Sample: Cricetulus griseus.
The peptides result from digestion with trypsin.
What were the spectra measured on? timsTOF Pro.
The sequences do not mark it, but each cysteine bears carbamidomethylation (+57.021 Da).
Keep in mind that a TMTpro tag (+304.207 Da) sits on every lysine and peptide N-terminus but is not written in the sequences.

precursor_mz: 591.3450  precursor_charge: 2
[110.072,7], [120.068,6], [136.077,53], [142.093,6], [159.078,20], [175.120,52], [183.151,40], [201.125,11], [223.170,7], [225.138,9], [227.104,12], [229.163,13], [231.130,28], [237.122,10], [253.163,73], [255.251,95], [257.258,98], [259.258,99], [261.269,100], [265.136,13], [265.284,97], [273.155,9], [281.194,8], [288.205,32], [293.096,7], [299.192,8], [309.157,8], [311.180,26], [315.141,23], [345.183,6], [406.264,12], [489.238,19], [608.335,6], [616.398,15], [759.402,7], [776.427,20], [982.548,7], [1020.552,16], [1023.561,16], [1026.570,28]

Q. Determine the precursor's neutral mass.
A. Result 1180.675 Da; calc: (m/z − 1.00728) × 2.

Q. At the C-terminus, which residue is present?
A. R, arginine.

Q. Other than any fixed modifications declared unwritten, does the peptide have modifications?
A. No reportable modification.

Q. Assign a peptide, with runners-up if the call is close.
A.
#1 TPLYDLR: 0.95

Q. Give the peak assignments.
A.
136.077: Y immonium
175.120: y_1+
288.205: y_2+
406.264: b_1+
616.398: b_3+
759.402: y_6-NH3+
776.427: y_6+